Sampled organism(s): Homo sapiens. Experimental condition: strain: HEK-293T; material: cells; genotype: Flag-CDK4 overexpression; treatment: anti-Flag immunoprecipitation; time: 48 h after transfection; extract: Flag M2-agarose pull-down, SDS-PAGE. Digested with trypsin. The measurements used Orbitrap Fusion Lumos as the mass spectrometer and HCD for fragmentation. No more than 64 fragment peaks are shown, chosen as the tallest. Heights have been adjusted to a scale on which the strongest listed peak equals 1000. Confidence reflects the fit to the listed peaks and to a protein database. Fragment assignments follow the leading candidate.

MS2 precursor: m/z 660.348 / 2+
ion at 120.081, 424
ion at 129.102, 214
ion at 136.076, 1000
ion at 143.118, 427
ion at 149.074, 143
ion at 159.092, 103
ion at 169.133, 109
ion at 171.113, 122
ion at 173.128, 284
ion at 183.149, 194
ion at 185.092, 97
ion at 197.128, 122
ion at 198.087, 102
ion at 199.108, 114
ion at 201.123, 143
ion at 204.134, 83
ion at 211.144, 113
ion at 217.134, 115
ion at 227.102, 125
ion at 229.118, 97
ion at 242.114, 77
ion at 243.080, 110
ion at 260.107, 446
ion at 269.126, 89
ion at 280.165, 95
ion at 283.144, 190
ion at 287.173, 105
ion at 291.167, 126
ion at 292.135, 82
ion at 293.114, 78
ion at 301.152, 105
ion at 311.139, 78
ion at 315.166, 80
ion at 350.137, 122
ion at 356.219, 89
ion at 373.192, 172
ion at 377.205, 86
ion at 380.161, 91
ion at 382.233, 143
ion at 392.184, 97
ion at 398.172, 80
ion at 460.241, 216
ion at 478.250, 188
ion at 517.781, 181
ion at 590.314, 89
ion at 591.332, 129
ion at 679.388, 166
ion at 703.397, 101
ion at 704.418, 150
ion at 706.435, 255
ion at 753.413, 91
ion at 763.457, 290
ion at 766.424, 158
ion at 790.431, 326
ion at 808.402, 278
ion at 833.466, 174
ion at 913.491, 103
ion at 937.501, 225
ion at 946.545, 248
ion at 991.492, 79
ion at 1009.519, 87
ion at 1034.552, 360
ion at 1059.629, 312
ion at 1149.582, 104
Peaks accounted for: none
Top hit: unidentified